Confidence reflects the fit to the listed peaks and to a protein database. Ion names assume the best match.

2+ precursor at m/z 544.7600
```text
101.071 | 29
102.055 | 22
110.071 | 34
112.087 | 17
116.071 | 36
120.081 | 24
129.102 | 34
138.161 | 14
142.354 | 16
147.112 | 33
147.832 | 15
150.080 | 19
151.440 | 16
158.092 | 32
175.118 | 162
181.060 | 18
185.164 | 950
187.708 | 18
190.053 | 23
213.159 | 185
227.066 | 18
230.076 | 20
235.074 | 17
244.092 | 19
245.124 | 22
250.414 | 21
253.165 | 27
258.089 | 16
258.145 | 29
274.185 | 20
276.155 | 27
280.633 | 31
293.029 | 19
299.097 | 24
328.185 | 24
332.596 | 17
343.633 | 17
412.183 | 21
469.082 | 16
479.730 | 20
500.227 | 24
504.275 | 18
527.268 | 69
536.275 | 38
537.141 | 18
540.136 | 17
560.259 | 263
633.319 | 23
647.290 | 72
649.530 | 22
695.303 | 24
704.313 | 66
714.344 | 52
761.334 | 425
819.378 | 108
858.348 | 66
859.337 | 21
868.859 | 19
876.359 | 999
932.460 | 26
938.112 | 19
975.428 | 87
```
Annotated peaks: y1 +R at 175.118, y5 at 560.259, y5²⁺ at 280.633, y6 +S at 647.290, y7 +G at 704.313, y8 +G at 761.334, y9 +D at 876.359, y10 +V at 975.428, b2 +LV at 213.159, b3 +D at 328.185, y1-NH3 at 158.092, y9-H2O at 858.348, y9-NH3 at 859.337, a2 at 185.164, internal DGG at 230.076, internal PC(+57.02) at 258.089, R-NH3 immonium at 112.087
Candidate sequences:
#1 LVDGGSPC(+57.02)AGR 0.99
Modifications: carbamidomethylation on C8 | Monoisotopic mass: 1087.5080 Da | Precursor mass error: -2.4 ppm | Matched intensity: 75% | Bonds covered: 7 of 10 | Protein: T-cell differentiation antigen CD6 (CD6, A0A9L0RGZ9) | Protein positions: 172-182 | Measured neutral mass: 1087.505 Da | Order not shown by the fragments: P7-G10

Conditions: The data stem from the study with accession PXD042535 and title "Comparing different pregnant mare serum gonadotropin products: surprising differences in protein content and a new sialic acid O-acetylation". Species: Equus caballus. Protease for the digest: trypsin. What were the spectra measured on? Q Exactive.